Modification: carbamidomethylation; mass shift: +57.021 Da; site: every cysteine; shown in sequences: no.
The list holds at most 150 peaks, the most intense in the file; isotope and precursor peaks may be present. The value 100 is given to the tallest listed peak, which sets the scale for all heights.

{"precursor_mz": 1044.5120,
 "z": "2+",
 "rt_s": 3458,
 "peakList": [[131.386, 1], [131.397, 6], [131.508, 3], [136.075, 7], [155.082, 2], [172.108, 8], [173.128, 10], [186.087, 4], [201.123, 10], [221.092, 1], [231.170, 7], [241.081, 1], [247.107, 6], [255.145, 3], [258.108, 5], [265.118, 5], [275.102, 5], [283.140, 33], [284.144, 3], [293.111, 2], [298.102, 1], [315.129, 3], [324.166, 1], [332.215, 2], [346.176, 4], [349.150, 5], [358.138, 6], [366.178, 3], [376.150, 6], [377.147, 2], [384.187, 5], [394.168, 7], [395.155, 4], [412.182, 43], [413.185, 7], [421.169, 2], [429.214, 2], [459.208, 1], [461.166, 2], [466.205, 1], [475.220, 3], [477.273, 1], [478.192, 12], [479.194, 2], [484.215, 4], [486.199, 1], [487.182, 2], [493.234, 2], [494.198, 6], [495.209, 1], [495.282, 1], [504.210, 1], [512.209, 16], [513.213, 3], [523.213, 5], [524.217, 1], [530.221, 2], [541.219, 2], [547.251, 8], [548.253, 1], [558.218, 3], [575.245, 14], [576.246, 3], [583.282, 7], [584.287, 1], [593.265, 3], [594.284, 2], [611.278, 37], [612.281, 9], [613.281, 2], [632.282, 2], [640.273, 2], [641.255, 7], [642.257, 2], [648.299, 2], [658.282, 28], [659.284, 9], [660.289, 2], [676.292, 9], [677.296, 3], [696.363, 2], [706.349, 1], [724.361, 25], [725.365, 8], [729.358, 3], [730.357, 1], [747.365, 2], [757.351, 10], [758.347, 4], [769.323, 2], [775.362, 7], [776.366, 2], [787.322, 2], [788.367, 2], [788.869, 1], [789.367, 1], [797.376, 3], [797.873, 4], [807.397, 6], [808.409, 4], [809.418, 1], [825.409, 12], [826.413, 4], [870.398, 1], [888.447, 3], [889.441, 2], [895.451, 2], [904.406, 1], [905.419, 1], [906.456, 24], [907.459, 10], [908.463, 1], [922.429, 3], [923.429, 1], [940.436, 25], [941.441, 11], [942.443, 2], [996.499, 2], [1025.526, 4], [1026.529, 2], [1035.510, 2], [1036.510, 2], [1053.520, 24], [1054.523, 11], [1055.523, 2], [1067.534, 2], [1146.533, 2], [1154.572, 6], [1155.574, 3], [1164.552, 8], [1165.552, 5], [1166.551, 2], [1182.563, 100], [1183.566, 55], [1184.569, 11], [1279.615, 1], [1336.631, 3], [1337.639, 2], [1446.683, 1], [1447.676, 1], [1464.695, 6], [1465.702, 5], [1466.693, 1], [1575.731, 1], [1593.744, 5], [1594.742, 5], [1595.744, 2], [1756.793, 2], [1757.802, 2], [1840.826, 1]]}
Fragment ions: y2+ (231.170), y3+ (332.215), y4+ (495.282), y8+ (906.456), b5+ (512.209), b6+ (611.278), b7+ (724.361), b8+ (825.409), b9+ (940.436), b10+ (1053.520), b11+ (1182.563), b12+ (1279.615), b13+ (1336.631), b14+ (1464.695), b15+ (1593.744), b15++ (797.376), b16+ (1756.793), y4-H2O+ (477.273), y8-H2O+ (888.447), b5-H2O+ (494.198), b6-H2O+ (593.265), b7-H2O+ (706.349), b8-H2O+ (807.397), b9-H2O+ (922.429), b11-H2O+ (1164.552), b14-H2O+ (1446.683), b15-H2O+ (1575.731), b15-H2O++ (788.367), b16-NH3++ (870.398), b17-NH3+ (1840.826), a5+ (484.215), a6+ (583.282), a7+ (696.363), a10+ (1025.526), a11+ (1154.572), PG internal (155.082), TV-CO internal (173.128), GQ internal (186.087), TV internal (201.123), YT-H2O internal (247.107), QE internal (258.108), YT internal (265.118), EY-H2O internal (275.102), PGQ internal (283.140), EY internal (293.111), GQE internal (315.129), SHV internal (324.166), EPGQ internal (412.182), QEY internal (421.169), TDLE internal (459.208), GQEY internal (478.192), PGQEY internal (575.245), PGQEYT internal (676.292), immonium Y (136.075), PGQ internal M+1 (284.144), EPGQ internal M+1 (413.185), GQEY internal M+1 (479.194), b5+ M+1 (513.213), PGQEY internal M+1 (576.246), a6+ M+1 (584.287), b6+ M+1 (612.281), b6+ M+2 (613.281), PGQEYT internal M+1 (677.296), b7+ M+1 (725.365), b15-H2O++ M+1 (788.869), b15-H2O++ M+2 (789.367), b15++ M+1 (797.873), b8+ M+1 (826.413), y8+ M+1 (907.459), y8+ M+2 (908.463), b9-H2O+ M+1 (923.429), b9+ M+1 (941.441), b9+ M+2 (942.443), a10+ M+1 (1026.529), b10+ M+1 (1054.523), b10+ M+2 (1055.523), a11+ M+1 (1155.574), b11-H2O+ M+1 (1165.552), b11-H2O+ M+2 (1166.551), b11+ M+1 (1183.566), b11+ M+2 (1184.569), b13+ M+1 (1337.639), b14-H2O+ M+1 (1447.676), b14+ M+1 (1465.702), b14+ M+2 (1466.693), b15+ M+1 (1594.742), b15+ M+2 (1595.744), b16+ M+1 (1757.802)
Call: DATSHVLTDLEPGQEYTVL
P(correct): 99%
PTMs: none
Elemental formula: C91H142N22O34
Monoisotopic mass: 2087.0059 Da
Mass error: +1.7 ppm
Matched intensity: 77%
Taxon: Mus musculus
Residues whose order the peaks leave open: D1-H5, V18-L19

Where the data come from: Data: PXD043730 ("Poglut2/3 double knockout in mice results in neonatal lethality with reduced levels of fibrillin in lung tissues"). The sample analysed here came from Mus musculus. Cleaved with trypsin. MS instrument: Q Exactive | fragmentation: HCD.